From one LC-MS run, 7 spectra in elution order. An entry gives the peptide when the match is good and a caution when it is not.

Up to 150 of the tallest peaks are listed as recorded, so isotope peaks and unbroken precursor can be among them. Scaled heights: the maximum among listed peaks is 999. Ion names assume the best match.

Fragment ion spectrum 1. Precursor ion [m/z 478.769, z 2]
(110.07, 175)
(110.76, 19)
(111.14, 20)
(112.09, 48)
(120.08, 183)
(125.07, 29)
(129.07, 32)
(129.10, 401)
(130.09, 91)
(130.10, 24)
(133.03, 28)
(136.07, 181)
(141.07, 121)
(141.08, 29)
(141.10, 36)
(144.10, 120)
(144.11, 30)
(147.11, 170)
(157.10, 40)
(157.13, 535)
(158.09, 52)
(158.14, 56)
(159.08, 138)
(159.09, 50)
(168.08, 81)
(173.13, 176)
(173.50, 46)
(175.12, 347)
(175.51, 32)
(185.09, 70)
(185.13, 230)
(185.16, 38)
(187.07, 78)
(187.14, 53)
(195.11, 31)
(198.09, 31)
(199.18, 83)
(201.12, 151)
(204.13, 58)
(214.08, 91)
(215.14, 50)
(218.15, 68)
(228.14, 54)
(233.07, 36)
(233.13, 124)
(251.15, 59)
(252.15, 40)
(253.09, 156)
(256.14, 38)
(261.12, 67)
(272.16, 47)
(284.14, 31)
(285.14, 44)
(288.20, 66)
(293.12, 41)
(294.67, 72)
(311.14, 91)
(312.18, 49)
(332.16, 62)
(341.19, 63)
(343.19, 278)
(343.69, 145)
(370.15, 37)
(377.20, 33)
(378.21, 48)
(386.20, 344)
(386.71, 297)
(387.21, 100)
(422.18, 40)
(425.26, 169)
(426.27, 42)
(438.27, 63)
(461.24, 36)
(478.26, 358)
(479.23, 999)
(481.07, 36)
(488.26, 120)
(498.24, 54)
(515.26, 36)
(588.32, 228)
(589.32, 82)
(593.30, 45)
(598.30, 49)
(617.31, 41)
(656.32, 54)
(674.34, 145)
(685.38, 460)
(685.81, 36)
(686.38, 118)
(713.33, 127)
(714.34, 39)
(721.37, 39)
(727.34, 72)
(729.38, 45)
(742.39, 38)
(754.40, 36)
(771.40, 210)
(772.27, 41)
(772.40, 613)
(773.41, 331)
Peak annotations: y6 at 772.40, a2 at 157.13, y5 at 685.38, y1 at 175.12, y6 13C at 773.41, y6++ at 386.71, y5++ at 343.19, b2 at 185.13, y4 at 588.32, immonium Y at 136.07, int. IS-CO at 173.13, immonium H at 110.07, y3 at 425.26, int. IS at 201.12, y5++ 13C at 343.69, int. PY-CO at 233.13, y5 13C at 686.38, y6++ 13C at 387.21, y4 13C at 589.32, y4++ at 294.67, int. SP at 185.09, int. PY at 261.12, y2 at 288.20, int. HL at 251.15, a2 13C at 158.14, y1-NH3 at 158.09, immonium R-NH3 at 112.09, b3 at 272.16, y3 13C at 426.27, int. SP-CO at 157.10, y6-H2O at 754.40, int. ISPY at 461.24
Top hit: AISPYHLR (0.99)
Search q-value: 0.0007

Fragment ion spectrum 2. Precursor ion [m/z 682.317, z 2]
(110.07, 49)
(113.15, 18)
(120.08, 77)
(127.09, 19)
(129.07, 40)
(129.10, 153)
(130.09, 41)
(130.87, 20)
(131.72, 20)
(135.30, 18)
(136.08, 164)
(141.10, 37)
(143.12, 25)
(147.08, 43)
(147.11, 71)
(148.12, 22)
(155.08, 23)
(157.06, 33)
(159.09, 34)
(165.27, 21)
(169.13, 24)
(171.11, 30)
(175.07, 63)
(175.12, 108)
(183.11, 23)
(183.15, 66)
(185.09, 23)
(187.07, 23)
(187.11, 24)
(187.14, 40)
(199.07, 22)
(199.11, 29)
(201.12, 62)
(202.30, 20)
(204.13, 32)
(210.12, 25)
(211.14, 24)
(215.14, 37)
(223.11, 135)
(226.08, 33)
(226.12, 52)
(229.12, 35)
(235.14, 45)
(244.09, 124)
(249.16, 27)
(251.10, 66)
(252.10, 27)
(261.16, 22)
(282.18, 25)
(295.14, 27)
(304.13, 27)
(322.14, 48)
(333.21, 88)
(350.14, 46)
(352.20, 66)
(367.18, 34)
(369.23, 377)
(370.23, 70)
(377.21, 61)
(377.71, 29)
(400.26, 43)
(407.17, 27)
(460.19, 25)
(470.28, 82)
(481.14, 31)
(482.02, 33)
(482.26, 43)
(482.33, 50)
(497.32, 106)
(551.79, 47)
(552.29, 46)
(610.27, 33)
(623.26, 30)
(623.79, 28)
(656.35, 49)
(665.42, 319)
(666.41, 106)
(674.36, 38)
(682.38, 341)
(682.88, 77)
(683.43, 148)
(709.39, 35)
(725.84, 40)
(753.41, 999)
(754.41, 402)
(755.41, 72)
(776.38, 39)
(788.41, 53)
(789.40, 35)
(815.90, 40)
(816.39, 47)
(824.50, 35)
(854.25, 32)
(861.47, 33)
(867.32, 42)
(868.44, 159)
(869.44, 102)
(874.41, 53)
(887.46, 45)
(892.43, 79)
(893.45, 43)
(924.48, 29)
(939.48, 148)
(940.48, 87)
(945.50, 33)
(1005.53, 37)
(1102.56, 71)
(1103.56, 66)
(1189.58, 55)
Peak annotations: y6 at 753.41, y6 13C at 754.41, y3 at 369.23, immonium Y at 136.08, y7 at 868.44, y8 at 939.48, int. SY-CO at 223.11, b3-H2O at 244.09, y1 at 175.12, y7 13C at 869.44, y8 13C at 940.48, y4 at 470.28, y6 13C2 at 755.41, y3 13C at 370.23, int. SY at 251.10, y3-NH3 at 352.20, b2 at 175.07, y6++ at 377.21, y10 at 1189.58, y5 at 656.35, int. SYA at 322.14, int. YAD at 350.14, a2 at 147.08, immonium W at 159.09, b2-H2O at 157.06, int. TP-CO at 171.11, y6++ 13C at 377.71, int. TP at 199.11, int. SY 13C at 252.10, int. SYA-H2O at 304.13, int. AD at 187.07
Top hit: SSSYADPWTPPR (0.99)
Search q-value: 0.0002

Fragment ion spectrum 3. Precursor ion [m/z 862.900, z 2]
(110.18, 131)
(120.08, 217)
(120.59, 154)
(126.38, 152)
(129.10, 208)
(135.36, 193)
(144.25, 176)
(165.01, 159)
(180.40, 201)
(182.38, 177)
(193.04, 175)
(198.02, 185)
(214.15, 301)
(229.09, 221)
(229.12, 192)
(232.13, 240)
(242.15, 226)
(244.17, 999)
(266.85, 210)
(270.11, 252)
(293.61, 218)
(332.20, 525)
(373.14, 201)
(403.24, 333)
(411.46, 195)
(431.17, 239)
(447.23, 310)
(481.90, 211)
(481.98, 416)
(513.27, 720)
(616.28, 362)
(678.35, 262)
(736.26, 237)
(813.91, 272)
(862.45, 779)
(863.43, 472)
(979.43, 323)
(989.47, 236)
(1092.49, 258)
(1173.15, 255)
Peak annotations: y2 at 244.17, y5 at 513.27, b5-NH3 at 616.28, y9 at 979.43, a2 at 214.15, y10 at 1092.49, int. PGD at 270.11, b2 at 242.15, immonium F at 120.08, y1-H2O at 129.10
Top hit: QINNYISC[Carboxymethyl]FAPGDPK (0.90)
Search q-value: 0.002

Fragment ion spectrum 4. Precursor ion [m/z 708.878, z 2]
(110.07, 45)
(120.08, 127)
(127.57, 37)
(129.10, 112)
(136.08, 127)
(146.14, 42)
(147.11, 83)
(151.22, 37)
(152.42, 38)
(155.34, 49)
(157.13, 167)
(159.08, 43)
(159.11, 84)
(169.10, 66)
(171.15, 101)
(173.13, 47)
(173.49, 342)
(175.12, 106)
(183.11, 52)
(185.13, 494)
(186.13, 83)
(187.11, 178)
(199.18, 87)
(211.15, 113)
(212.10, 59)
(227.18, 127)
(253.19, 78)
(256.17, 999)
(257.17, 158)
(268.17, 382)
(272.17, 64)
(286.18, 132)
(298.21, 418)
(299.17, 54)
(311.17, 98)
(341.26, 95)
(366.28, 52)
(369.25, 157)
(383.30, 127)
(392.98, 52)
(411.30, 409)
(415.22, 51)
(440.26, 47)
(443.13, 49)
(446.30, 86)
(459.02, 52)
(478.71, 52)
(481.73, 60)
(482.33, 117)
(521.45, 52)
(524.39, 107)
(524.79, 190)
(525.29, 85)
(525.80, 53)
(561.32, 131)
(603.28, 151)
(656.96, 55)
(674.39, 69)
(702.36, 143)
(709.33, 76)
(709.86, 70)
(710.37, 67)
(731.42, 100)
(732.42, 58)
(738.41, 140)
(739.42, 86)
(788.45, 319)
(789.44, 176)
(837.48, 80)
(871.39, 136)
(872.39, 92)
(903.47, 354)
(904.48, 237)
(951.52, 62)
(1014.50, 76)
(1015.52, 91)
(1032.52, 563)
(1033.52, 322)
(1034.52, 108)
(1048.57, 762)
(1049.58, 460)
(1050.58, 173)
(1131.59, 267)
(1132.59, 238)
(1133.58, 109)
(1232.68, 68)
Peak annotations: y9 at 1032.52, b3-H2O at 268.17, y8 at 903.47, y9 13C at 1033.52, y7 at 788.45, y10 at 1131.59, y10 13C at 1132.59, y8 13C at 904.48, b2 at 187.11, y7 13C at 789.44, b3 at 286.18, y4 at 561.32, y9 13C2 at 1034.52, y1 at 175.12, y6 at 731.42, a2 at 159.11, y9-H2O at 1014.50, b2-H2O at 169.10, y6 13C at 732.42, int. SVVE at 415.22
Top hit: VSVVEDGGLSWLR (0.99)
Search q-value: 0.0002

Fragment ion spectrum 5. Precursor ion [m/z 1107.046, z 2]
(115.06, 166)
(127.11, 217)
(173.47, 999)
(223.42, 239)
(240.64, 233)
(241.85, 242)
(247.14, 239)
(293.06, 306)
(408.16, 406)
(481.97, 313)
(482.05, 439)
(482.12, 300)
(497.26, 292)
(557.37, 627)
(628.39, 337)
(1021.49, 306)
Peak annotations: y5 at 557.37, b3 at 408.16, y6 at 628.39, b2 at 247.14
Top hit: FVC[Carboxymethyl]MLVTEDNVFEAPTIVK (0.60)

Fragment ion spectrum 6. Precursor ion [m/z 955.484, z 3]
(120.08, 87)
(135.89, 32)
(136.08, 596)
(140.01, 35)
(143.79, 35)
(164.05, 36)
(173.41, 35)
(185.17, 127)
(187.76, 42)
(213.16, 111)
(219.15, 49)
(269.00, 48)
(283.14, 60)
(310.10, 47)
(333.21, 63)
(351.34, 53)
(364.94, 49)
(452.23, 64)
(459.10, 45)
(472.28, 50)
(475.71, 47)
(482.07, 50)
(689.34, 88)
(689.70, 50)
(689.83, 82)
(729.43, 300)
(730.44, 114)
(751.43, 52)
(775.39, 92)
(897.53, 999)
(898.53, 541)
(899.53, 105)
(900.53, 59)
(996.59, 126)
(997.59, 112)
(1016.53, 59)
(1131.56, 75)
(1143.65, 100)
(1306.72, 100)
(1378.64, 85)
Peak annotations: y8 at 897.53, immonium Y at 136.08, y8 13C at 898.53, y6 at 729.43, a2 at 185.17, y9 at 996.59, y6 13C at 730.44, y9 13C at 997.59, b2 at 213.16, y8 13C2 at 899.53, y10 at 1143.65, y11 at 1306.72, b8 at 775.39, immonium F at 120.08, b13-NH3 at 1378.64, b11 at 1131.56, y3 at 333.21, y8 13C3 at 900.53, b10 at 1016.53, b5 at 472.28
Top hit: IVTSASTDLQDYTYYFVPAPWLSVK (0.90)
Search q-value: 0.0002

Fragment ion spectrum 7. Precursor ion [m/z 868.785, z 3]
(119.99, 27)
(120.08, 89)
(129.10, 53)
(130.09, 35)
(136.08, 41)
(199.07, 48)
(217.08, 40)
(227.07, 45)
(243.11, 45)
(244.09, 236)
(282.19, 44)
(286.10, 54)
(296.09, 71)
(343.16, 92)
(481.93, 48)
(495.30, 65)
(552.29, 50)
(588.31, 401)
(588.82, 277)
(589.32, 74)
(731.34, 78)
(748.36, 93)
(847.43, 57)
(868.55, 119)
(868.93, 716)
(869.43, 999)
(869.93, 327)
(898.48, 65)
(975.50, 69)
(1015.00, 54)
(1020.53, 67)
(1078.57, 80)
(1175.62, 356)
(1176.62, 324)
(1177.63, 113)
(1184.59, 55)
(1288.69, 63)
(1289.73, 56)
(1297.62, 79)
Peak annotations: y10++ at 588.31, y10 at 1175.62, y10 13C at 1176.62, y10++ 13C at 588.82, b2 at 244.09, y10 13C2 at 1177.63, b6 at 748.36, b3 at 343.16, immonium F at 120.08, y9 at 1078.57, b6-NH3 at 731.34, y10++ 13C2 at 589.32, b8 at 975.50, y11 at 1288.69, b7 at 847.43, y1-H2O at 129.10, b2-NH3 at 227.07, immonium Y at 136.08, y1-NH3 at 130.09
Top hit: DQVEYLVQQNVIPPFC[Carboxymethyl]NLLSVK (0.90)
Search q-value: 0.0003

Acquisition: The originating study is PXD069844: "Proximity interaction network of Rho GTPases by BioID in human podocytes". Taxonomy: Homo sapiens. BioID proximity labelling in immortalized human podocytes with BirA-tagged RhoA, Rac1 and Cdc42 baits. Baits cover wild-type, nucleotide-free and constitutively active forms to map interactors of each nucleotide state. Proteins were cut into peptides with trypsin. Acquisition instrument: Orbitrap Fusion.